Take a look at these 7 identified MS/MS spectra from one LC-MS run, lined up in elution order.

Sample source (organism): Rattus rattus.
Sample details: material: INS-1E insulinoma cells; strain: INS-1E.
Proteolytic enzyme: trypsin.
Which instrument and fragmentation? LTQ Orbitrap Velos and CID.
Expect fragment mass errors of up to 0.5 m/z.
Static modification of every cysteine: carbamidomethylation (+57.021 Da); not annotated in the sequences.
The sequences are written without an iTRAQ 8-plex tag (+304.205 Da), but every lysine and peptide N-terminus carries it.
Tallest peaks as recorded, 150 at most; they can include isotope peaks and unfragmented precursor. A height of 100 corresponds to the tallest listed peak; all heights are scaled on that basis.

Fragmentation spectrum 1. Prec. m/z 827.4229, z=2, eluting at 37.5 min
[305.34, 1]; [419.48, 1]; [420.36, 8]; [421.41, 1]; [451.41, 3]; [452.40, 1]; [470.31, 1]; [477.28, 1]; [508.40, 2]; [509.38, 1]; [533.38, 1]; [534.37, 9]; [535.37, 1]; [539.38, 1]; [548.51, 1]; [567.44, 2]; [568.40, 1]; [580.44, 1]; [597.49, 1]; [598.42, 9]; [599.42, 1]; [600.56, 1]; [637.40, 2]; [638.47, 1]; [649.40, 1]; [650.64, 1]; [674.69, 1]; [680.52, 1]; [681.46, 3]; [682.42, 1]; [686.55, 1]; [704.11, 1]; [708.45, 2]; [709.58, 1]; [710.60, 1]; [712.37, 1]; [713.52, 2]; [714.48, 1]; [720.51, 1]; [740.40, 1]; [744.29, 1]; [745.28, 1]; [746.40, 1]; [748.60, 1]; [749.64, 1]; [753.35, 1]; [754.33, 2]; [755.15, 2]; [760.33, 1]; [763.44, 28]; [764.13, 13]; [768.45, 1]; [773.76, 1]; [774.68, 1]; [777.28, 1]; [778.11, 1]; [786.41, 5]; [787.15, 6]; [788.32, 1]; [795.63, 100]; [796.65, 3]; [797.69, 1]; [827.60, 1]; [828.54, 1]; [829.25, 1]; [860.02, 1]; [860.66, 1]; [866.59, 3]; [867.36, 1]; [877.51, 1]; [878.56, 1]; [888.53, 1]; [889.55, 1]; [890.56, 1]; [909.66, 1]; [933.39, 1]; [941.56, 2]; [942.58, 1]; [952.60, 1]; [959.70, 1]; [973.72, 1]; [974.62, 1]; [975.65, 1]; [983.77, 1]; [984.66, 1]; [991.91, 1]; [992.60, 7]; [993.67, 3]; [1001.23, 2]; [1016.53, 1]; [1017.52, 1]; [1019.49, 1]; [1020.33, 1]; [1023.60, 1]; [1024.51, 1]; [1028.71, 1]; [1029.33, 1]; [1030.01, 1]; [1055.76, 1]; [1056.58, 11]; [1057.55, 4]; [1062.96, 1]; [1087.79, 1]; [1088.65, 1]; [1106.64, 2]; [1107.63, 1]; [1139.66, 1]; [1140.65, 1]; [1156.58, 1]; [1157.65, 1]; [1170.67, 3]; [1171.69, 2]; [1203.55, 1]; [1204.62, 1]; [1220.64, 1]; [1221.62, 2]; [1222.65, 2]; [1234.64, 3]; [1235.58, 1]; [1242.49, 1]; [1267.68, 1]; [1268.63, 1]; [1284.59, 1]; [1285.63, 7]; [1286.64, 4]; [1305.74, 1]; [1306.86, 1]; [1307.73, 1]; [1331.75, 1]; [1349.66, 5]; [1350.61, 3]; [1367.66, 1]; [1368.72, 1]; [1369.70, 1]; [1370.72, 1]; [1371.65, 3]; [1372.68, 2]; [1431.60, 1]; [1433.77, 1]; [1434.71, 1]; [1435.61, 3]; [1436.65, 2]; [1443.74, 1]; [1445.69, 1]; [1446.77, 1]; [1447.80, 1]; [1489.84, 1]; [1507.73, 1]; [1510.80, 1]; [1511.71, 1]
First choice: DFNM[+15.9949]IDM[+15.9949]K, fairly confident
Explained intensity: 13% | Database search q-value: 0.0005 | Precursor neutral mass: 1652.831 Da
Fragment annotation: 420.36: b(1); 421.41: b(1) 13C; 451.41: y(1); 452.40: y(1) 13C; 598.42: y(2); 599.42: y(2) 13C; 681.46: b(3); 682.42: b(3) 13C; 1056.58: b(6); 1057.55: b(6) 13C; 1234.64: y(7); 1235.58: y(7) 13C

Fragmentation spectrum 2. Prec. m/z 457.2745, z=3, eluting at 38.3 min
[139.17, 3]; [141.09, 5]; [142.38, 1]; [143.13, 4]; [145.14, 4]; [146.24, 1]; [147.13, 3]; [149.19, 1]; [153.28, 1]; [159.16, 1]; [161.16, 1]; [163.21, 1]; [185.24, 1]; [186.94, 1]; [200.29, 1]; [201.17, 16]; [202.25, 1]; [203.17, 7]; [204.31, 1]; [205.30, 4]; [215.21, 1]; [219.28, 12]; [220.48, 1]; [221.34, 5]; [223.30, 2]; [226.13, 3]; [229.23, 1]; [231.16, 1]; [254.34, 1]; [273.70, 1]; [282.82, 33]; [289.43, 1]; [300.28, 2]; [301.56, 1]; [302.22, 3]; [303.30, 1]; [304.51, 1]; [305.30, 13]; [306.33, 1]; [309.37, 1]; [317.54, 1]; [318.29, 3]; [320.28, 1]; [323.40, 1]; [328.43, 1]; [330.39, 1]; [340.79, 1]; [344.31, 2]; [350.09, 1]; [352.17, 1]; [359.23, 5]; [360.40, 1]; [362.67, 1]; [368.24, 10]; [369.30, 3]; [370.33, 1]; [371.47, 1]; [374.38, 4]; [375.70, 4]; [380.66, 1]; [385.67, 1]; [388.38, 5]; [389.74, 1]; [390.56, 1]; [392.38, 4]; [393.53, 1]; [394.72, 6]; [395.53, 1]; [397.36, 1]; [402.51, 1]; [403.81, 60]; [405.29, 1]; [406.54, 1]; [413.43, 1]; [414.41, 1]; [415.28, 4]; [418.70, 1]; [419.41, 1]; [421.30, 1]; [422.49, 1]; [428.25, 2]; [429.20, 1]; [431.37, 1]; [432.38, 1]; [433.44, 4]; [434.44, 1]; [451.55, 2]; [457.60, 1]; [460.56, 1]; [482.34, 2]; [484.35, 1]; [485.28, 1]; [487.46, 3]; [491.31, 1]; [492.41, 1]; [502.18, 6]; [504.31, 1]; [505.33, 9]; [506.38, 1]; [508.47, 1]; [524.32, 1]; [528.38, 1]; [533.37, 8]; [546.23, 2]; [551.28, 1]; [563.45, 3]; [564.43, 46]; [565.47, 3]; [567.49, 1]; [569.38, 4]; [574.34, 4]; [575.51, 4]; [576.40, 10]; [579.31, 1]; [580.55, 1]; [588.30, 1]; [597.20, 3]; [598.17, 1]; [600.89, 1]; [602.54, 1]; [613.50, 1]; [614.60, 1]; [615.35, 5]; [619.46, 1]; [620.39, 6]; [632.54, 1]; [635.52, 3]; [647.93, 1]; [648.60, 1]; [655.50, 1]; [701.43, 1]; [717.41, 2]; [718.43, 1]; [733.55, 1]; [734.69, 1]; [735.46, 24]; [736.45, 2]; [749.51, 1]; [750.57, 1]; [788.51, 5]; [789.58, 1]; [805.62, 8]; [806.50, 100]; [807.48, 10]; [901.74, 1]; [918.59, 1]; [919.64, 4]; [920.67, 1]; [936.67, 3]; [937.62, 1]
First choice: SLDDALK, confident
Explained intensity: 56% | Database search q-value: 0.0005 | Precursor neutral mass: 1368.802 Da
Fragment annotation: 282.82: y(2) 2+; 318.29: y(3) 2+; 359.23: b(4)-H2O 2+; 368.24: b(4) 2+; 375.70: y(4) 2+; 392.38: b(1); 393.53: b(1) 13C; 403.81: b(5) 2+; 505.33: b(2); 506.38: b(2) 13C; 564.43: y(2); 565.47: y(2) 13C; 620.39: b(3); 635.52: y(3); 717.41: b(4)-H2O; 718.43: b(4)-H2O 13C; 735.46: b(4); 736.45: b(4) 13C; 806.50: b(5); 807.48: b(5) 13C; 919.64: b(6); 920.67: b(6) 13C

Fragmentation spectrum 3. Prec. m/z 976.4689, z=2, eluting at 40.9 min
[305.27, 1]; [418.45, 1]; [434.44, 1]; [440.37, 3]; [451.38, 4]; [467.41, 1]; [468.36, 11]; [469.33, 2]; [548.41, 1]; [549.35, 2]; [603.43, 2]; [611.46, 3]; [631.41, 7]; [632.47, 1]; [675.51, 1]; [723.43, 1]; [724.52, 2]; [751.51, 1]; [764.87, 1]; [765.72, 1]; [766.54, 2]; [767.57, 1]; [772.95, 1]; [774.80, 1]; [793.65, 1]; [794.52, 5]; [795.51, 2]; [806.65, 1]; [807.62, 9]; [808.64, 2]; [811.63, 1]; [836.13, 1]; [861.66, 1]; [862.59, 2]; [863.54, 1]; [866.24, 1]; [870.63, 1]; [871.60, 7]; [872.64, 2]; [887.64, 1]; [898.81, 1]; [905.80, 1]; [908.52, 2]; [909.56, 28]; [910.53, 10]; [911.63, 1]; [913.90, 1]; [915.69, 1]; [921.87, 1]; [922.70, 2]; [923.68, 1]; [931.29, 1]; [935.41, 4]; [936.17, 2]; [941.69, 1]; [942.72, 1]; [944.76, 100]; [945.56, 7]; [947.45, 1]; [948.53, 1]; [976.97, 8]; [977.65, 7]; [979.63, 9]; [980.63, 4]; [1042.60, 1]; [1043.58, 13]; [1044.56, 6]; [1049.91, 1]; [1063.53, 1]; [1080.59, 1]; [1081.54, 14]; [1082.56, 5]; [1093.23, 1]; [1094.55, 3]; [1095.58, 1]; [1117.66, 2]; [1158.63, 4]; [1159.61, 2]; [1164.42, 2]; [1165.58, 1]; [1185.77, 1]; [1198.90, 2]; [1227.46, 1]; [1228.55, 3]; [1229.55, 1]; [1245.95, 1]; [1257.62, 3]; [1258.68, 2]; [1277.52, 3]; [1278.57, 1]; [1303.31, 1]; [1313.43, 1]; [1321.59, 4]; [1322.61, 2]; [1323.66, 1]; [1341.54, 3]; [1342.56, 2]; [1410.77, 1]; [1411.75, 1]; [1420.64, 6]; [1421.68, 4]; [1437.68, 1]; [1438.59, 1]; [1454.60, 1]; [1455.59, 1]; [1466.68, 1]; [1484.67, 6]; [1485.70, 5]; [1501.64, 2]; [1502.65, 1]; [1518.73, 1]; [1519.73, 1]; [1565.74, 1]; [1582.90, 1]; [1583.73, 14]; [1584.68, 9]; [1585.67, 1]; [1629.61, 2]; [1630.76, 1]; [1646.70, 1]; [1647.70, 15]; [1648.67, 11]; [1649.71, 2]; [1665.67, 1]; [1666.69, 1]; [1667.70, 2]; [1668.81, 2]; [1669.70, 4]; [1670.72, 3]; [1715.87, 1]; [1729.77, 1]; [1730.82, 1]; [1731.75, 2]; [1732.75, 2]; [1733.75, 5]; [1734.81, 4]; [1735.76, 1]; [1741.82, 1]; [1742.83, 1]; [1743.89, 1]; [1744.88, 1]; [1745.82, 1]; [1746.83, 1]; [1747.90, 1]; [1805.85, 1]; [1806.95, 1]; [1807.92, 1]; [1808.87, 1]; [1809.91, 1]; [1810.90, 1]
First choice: YYYDGDM[+15.9949]ICK, confident
Explained intensity: 30% | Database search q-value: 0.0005 | Precursor neutral mass: 1950.923 Da
Fragment annotation: 440.37: a(1); 451.38: y(1); 468.36: b(1); 469.33: b(1) 13C; 603.43: a(2); 611.46: y(2); 631.41: b(2); 632.47: b(2) 13C; 724.52: y(3); 766.54: a(3); 794.52: b(3); 795.51: b(3) 13C; 871.60: y(4); 872.64: y(4) 13C; 909.56: b(4); 910.53: b(4) 13C; 1043.58: y(6); 1044.56: y(6) 13C; 1081.54: b(6); 1082.56: b(6) 13C; 1158.63: y(7); 1159.61: y(7) 13C; 1228.55: b(7); 1229.55: b(7) 13C; 1321.59: y(8); 1322.61: y(8) 13C; 1341.54: b(8); 1342.56: b(8) 13C; 1501.64: b(9); 1502.65: b(9) 13C

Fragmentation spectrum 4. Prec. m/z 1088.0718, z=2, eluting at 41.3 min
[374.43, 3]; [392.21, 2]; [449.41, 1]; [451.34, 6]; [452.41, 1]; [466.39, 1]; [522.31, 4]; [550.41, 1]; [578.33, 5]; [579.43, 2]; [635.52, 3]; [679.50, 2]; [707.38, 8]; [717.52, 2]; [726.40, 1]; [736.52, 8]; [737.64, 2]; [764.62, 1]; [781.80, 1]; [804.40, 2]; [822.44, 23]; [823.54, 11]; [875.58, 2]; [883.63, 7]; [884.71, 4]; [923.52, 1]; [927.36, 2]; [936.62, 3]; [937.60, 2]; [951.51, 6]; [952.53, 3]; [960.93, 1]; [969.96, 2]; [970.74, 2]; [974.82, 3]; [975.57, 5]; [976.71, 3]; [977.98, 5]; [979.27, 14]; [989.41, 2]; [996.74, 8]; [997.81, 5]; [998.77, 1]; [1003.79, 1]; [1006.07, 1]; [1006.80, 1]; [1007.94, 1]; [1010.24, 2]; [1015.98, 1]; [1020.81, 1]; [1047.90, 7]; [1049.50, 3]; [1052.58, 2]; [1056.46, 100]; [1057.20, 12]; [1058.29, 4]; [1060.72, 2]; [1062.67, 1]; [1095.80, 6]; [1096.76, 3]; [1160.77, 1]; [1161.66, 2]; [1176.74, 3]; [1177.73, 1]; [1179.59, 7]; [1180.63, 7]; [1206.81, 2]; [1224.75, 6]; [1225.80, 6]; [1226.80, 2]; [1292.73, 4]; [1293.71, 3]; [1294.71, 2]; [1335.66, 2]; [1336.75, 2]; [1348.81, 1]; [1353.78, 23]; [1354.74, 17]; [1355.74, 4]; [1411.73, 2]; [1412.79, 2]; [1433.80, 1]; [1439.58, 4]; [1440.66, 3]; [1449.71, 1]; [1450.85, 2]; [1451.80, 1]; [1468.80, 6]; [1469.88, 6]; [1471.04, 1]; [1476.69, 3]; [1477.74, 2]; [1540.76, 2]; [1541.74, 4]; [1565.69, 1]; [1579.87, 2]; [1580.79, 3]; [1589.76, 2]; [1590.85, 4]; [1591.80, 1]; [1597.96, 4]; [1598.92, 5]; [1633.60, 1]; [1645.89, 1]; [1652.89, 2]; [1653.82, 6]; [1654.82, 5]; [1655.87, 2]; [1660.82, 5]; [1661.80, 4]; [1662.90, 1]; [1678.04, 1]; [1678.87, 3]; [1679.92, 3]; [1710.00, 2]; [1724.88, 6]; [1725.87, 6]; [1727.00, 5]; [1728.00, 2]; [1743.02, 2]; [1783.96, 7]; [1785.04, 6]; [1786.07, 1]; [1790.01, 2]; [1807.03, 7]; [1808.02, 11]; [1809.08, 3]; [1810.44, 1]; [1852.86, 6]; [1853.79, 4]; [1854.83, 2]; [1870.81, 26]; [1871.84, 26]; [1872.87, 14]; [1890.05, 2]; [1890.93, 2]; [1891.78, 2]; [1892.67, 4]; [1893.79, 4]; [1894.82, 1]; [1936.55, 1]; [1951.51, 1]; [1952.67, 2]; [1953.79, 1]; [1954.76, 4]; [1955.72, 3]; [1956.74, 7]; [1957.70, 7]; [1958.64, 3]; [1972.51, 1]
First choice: SGEEDEEVLFKER, confident
Explained intensity: 30% | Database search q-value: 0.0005 | Precursor neutral mass: 2174.129 Da
Fragment annotation: 578.33: b(3); 579.43: b(3) 13C; 679.50: a(4); 707.38: b(4); 736.52: y(3); 737.64: y(3) 13C; 804.40: b(5)-H2O; 822.44: b(5); 823.54: b(5) 13C; 883.63: y(4); 884.71: y(4) 13C; 951.51: b(6); 952.53: b(6) 13C; 996.74: y(5); 997.81: y(5) 13C; 1095.80: y(6); 1096.76: y(6) 13C; 1179.59: b(8); 1224.75: y(7); 1225.80: y(7) 13C; 1292.73: b(9); 1293.71: b(9) 13C; 1336.75: y(8)-NH3; 1353.78: y(8); 1354.74: y(8) 13C; 1468.80: y(9); 1469.88: y(9) 13C; 1580.79: y(10)-NH3; 1597.96: y(10); 1598.92: y(10) 13C; 1783.96: y(12); 1785.04: y(12) 13C

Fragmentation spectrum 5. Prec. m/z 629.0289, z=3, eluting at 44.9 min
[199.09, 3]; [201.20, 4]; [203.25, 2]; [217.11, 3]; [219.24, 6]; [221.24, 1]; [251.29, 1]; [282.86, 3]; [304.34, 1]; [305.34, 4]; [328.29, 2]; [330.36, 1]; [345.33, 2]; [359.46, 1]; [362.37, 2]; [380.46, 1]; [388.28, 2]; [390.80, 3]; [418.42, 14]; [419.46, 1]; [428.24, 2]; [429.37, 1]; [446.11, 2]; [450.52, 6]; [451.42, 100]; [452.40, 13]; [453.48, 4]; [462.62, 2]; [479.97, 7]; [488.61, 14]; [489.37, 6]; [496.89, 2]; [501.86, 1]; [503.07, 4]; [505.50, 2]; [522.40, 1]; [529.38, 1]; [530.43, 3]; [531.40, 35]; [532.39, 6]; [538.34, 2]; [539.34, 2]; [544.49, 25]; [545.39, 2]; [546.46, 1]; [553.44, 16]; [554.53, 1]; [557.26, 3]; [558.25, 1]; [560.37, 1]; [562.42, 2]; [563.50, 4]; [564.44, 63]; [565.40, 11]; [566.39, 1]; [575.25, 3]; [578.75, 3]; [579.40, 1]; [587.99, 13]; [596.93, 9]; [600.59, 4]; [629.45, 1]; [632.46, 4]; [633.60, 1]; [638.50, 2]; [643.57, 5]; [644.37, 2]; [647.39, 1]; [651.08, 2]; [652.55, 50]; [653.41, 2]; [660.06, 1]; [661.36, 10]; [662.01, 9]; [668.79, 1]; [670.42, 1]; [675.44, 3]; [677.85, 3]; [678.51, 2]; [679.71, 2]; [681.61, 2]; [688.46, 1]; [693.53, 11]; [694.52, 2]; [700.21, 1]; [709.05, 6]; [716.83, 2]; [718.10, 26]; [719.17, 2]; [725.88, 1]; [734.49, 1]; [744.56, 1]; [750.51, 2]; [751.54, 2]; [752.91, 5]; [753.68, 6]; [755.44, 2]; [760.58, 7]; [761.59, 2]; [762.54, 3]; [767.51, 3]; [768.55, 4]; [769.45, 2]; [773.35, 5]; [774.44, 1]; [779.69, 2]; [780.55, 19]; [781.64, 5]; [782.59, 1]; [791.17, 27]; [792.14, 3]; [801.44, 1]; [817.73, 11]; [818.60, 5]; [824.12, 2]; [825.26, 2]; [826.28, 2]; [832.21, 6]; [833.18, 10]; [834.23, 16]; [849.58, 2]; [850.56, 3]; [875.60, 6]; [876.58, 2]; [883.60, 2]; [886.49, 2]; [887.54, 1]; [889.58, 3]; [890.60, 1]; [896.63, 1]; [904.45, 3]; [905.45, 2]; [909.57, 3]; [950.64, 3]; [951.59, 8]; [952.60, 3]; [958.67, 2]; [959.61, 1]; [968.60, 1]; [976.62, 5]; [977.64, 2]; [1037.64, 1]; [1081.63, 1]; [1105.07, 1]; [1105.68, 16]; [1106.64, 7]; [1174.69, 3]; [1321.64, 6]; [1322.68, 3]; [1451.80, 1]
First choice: LITQDTESELK, confident
Explained intensity: 61% | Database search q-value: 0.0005 | Precursor neutral mass: 1884.065 Da
Fragment annotation: 390.80: y(4) 2+; 418.42: b(1); 419.46: b(1) 13C; 451.42: y(1); 452.40: y(1) 13C; 488.61: b(6) 2+; 531.40: b(2); 532.39: b(2) 13C; 544.49: b(7)-H2O 2+; 553.44: b(7) 2+; 563.50: y(7) 2+; 564.44: y(2); 565.40: y(2) 13C; 587.99: b(8)-H2O 2+; 596.93: b(8) 2+; 632.46: b(3); 633.60: b(3) 13C; 652.55: b(9)-H2O 2+; 661.36: b(9) 2+; 677.85: y(9) 2+; 693.53: y(3); 694.52: y(3) 13C; 718.10: b(10) 2+; 760.58: b(4); 761.59: b(4) 13C; 762.54: y(4)-H2O; 780.55: y(4); 781.64: y(4) 13C; 875.60: b(5); 876.58: b(5) 13C; 909.57: y(5); 976.62: b(6); 977.64: b(6) 13C; 1105.68: b(7); 1106.64: b(7) 13C; 1174.69: b(8)-H2O

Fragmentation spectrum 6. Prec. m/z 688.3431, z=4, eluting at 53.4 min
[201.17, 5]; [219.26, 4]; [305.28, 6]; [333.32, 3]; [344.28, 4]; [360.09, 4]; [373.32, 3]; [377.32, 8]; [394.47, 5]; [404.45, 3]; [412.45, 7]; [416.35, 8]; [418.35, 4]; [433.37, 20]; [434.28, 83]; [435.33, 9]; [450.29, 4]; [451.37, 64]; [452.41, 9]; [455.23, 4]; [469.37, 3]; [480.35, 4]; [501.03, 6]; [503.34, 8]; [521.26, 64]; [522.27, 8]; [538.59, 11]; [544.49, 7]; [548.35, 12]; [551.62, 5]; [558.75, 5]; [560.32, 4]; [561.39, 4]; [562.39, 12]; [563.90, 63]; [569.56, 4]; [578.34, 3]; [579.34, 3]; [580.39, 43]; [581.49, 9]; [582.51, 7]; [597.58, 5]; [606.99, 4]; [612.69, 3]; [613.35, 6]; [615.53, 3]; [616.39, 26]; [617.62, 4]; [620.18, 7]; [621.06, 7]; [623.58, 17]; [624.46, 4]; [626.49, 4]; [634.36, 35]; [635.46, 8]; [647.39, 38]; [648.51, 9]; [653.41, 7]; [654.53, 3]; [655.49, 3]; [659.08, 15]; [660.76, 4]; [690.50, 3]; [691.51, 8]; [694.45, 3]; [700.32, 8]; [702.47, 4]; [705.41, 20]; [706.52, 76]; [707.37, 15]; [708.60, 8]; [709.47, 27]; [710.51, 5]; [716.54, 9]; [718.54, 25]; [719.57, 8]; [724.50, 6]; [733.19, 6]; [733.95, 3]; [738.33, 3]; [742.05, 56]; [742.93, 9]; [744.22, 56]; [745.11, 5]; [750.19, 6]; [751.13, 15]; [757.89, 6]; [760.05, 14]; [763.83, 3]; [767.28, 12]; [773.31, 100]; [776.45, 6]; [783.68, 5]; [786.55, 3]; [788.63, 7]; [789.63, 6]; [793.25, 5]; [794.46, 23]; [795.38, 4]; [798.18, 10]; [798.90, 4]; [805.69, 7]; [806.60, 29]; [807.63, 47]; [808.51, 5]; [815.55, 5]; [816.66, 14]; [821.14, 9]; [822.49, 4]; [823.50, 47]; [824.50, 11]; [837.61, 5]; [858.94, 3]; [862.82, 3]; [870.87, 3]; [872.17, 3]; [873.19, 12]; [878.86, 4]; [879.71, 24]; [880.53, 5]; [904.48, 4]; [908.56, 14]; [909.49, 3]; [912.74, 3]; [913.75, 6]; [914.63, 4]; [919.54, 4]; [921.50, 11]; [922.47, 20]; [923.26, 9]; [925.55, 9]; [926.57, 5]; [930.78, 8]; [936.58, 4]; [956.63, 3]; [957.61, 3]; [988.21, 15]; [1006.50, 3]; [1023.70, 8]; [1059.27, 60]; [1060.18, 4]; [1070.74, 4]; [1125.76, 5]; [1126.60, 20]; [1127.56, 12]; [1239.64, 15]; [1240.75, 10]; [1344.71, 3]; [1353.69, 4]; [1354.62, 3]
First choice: VVSCHSQELSSILDDAALSGSDR, confident
Explained intensity: 27% | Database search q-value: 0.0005 | Precursor neutral mass: 2749.343 Da
Fragment annotation: 377.32: y(3); 404.45: b(1); 434.28: y(4); 435.33: y(4) 13C; 503.34: b(2); 521.26: y(5); 522.27: y(5) 13C; 562.39: a(3); 616.39: b(8) 2+ or y(6)-H2O; 634.36: y(6); 635.46: y(6) 13C; 705.41: y(7); 716.54: b(10) 2+; 751.13: b(11)-H2O 2+; 760.05: b(11) 2+; 776.45: y(8); 807.63: b(12)-H2O 2+; 816.66: b(12) 2+; 873.19: b(13) 2+; 921.50: b(14)-H2O 2+; 988.21: b(15) 2+; 1006.50: y(10); 1023.70: b(16) 2+; 1059.27: b(17) 2+; 1344.71: b(9)

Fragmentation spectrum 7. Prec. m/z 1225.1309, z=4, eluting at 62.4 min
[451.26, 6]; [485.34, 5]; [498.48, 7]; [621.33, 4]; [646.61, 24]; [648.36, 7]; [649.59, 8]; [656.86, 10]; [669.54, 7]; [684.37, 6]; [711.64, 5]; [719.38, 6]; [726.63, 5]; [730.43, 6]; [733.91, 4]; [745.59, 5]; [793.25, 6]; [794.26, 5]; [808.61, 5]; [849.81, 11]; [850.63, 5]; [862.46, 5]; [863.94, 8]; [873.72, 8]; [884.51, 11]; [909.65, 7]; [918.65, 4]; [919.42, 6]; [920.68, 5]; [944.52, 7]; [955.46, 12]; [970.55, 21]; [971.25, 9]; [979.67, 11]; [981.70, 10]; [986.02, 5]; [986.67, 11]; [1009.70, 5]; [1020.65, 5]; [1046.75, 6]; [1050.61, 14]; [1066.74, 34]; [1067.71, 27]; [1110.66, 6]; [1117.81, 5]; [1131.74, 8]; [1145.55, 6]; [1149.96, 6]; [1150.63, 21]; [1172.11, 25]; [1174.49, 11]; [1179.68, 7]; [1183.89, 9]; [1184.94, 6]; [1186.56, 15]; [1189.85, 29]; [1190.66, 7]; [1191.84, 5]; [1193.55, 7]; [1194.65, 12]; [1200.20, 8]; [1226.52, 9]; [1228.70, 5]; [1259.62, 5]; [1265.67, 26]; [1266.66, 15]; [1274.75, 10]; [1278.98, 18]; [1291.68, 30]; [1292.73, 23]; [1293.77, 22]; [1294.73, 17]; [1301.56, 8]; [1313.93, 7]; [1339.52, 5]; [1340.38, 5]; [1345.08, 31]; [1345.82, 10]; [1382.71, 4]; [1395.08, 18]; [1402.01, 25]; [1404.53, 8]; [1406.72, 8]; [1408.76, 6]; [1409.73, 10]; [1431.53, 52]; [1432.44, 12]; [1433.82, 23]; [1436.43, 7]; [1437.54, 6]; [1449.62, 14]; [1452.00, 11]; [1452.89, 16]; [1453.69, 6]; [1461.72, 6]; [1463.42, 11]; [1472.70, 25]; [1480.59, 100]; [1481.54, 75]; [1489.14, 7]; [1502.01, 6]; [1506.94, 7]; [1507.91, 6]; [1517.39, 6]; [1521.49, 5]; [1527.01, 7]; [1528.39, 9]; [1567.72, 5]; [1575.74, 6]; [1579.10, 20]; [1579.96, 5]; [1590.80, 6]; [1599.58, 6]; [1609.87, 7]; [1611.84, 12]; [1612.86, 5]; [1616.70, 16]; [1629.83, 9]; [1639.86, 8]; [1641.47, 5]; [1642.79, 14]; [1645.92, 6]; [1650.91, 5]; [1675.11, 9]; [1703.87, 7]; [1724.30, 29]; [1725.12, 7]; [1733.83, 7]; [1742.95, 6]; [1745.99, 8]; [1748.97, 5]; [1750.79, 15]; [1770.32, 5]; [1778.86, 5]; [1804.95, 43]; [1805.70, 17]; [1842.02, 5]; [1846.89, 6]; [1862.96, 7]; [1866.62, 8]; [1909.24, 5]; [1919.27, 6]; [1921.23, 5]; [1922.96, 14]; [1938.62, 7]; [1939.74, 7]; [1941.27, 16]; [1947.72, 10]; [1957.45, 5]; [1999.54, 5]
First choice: VSDIEPTM[+15.9949]PFTKFDIALSAGDVPVQYCPQPTNGIVYFR, fairly confident
Explained intensity: 23% | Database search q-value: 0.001 | Precursor neutral mass: 4896.494 Da
Fragment annotation: 646.61: y(11) 2+; 719.38: b(4); 1066.74: y(9); 1067.71: y(9) 13C; 1193.55: b(8); 1194.65: y(10); 1265.67: b(17) 2+; 1274.75: y(11)-NH3; 1291.68: y(11); 1292.73: y(11) 13C; 1345.08: b(19) 2+; 1409.73: a(10); 1480.59: b(22) 2+; 1642.79: b(25) 2+; 1724.30: b(26) 2+; 1742.95: y(14); 1842.02: y(15)